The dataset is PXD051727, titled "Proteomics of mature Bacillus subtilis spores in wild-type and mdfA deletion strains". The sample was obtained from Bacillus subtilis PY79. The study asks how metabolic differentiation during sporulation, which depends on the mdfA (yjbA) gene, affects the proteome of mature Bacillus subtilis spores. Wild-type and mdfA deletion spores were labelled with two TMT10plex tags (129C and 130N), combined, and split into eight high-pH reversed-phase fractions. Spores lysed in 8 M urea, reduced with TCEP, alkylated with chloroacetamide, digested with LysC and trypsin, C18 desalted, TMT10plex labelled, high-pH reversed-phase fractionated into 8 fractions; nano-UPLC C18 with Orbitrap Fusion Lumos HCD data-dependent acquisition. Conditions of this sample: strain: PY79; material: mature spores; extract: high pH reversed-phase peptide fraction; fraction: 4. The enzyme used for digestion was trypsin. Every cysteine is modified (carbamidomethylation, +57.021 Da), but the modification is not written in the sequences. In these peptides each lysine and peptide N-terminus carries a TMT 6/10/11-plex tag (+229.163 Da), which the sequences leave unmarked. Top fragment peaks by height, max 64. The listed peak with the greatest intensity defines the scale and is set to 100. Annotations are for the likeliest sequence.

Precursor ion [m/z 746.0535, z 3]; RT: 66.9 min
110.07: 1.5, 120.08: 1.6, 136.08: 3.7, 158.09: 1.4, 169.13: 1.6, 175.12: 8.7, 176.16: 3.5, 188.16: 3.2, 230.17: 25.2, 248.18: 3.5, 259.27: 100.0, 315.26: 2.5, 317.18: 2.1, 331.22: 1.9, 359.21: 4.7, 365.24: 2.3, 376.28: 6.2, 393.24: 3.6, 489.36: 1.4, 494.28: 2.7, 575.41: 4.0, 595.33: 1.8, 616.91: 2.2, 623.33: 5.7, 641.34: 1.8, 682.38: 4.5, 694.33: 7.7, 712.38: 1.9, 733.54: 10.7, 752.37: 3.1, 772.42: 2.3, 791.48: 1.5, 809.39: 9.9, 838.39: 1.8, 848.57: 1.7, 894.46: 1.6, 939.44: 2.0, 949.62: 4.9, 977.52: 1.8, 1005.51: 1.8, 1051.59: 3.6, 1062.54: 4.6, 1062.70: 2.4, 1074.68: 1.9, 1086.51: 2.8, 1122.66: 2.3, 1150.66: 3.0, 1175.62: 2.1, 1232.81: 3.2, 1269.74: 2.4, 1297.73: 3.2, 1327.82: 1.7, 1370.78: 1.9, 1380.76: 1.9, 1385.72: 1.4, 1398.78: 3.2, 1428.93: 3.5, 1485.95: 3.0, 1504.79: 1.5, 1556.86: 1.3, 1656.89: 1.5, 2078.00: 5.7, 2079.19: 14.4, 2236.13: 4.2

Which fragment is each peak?
y1 +R 175.12
y6 838.39
y7 +T 939.44
y8 +F 1086.51
b1 +E 359.21
b4 +YGD 694.33
b5 +K 1051.59
b6 +V 1150.66
b7 +F 1297.73
b8 +T 1398.78
y1-NH3 158.09
b8-H2O 1380.76
a1 331.22
a2 494.28
a6 1122.66
a7 1269.74
a8 1370.78
imm. F 120.08
imm. Y 136.08
tag ion 230.17

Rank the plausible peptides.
{"EYGDKVFTWAQYDR": "99%"}

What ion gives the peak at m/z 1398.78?
The identity of the m/z 1398.78 peak is b8: the first 8 residues (EYGDKVFT), charge 1+.

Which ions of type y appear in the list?
y1, y6, y7 and y8.

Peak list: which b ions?
b1, b4, b5, b6, b7 and b8.

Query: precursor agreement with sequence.
The calculated value is m/z 746.0528, and the resulting error is +0.9 ppm.